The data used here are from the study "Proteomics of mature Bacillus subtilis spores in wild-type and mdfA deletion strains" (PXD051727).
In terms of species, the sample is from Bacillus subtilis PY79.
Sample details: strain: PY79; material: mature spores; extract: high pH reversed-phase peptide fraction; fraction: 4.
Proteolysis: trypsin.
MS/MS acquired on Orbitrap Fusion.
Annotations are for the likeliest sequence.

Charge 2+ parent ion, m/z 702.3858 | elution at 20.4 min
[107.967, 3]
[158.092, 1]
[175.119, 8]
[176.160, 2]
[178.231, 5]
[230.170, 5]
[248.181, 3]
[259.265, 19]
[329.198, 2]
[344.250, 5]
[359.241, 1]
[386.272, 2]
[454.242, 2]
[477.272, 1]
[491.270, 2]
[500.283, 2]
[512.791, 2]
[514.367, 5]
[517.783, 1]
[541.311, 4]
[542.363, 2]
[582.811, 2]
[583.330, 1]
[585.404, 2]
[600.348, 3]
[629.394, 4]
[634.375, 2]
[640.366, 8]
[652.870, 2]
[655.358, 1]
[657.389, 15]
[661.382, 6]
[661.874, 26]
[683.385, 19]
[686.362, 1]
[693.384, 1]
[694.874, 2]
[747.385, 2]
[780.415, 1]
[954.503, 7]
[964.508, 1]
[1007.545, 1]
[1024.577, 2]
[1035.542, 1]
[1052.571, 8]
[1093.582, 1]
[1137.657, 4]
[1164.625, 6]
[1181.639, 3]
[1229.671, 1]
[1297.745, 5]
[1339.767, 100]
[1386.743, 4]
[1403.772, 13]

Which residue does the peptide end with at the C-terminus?
Arginine (R)

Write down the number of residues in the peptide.
Its length is 11 residues.

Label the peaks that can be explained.
- y1+, 175.119
- y3+, 359.241
- y6+, 600.348
- y7+, 747.385
- b1+, 386.272
- b3+, 542.363
- b4+, 657.389
- y1-NH3+, 158.092
- y7-CH4SO+, 683.385
- y10-CH4SO+, 954.503
- b4-NH3+, 640.366
- b9-CH4SO+, 1052.571
- a3+, 514.367
- a4+, 629.394
- prec-H2O++, 693.384
- prec+, 1403.772
- whole tag, 230.170

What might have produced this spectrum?
(tmt)-RGVDM(ox)GPSAIR, 99%

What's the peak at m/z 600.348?
It is y6+ at m/z 600.348: the last 6 residues (GPSAIR), charge 1+.

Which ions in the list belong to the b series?
b1, b3 and b4.